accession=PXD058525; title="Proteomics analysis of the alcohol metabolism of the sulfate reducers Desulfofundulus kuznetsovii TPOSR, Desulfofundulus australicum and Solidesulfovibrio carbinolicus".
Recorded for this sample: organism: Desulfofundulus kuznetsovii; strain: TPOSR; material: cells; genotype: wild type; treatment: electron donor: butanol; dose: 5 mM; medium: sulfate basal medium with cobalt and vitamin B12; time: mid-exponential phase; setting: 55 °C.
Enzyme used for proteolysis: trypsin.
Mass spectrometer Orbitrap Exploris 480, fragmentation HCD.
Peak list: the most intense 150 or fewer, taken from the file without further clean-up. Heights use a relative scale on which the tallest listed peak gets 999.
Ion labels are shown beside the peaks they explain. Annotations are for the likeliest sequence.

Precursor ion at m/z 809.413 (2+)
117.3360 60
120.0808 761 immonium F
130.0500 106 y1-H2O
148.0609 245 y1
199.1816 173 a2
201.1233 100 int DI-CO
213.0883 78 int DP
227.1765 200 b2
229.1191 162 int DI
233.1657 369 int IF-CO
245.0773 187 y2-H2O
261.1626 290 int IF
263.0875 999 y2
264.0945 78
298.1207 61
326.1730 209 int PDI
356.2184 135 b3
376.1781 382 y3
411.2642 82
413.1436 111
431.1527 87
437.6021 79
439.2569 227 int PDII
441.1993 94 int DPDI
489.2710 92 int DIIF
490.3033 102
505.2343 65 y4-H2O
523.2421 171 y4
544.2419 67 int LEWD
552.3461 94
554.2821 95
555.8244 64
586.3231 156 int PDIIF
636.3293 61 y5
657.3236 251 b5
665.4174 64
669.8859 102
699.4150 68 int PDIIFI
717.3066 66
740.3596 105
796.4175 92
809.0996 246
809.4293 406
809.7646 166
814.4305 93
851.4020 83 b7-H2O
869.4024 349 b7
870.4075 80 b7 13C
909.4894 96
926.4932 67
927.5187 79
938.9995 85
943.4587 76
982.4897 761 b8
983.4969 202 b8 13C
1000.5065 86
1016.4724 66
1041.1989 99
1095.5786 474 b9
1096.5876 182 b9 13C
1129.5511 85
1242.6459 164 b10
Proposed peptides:
  LLEWDPDIIFIDE - highly likely, 90%
Intensity explained: 73%; Bonds covered: 9 of 12; Neutral mass: 1616.811 Da; Specificity: one end was not made by the enzyme; Stretches of unproven order: W4-D5, P6-D7